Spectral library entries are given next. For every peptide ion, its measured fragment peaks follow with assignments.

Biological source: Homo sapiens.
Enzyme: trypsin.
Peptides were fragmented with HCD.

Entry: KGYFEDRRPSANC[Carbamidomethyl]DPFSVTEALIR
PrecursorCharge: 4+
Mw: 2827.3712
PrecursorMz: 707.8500
peak_mz | INTENSITY | Ion
102.055 | 42 | imm. E
104.053 | 46 | 
120.081 | 340 | imm. F
129.102 | 147 | 
136.075 | 64 | imm. Y
143.118 | 52 | 
159.112 | 104 | internal SV-CO
169.133 | 48 | 
175.119 | 177 | y1
186.123 | 75 | b2
187.107 | 46 | internal SV
201.123 | 42 | internal VT
203.102 | 64 | internal TE-CO
214.118 | 44 | 
217.134 | 163 | internal PF-CO
231.097 | 67 | internal TE
245.130 | 92 | internal PF
246.090 | 71 | 
288.203 | 73 | y2
314.148 | 83 | 
332.158 | 43 | b3-NH3
332.192 | 86 | 
345.158 | 45 | 
351.710 | 48 | y6++
359.173 | 147 | 
401.286 | 132 | y3
430.248 | 65 | 
458.242 | 96 | 
472.324 | 410 | y4
479.219 | 72 | 
560.579 | 175 | 
566.254 | 401 | b14+++
598.605 | 111 | b15+++
601.366 | 366 | y5
638.295 | 77 | 
657.355 | 106 | 
658.367 | 43 | 
670.634 | 115 | 
676.638 | 59 | b17+++
702.413 | 767 | y6
740.323 | 89 | b6
784.828 | 116 | 
794.330 | 37 | 
801.482 | 227 | y7
839.871 | 84 | b14-H2O++
840.367 | 173 | b14-NH3++
843.418 | 257 | 
848.876 | 999 | b14++
870.513 | 35 | 
888.514 | 429 | y8
895.380 | 72 | 
897.404 | 117 | b15++
956.504 | 203 | 
956.935 | 66 | 
957.478 | 106 | 
970.937 | 134 | b16++
1005.449 | 299 | b17-H2O++
1014.455 | 102 | b17++
1035.586 | 55 | y9
1049.992 | 38 | 
1063.991 | 48 | b18++
1099.472 | 62 | 
1132.636 | 60 | y10
1169.612 | 52 | 
Confidence: 99%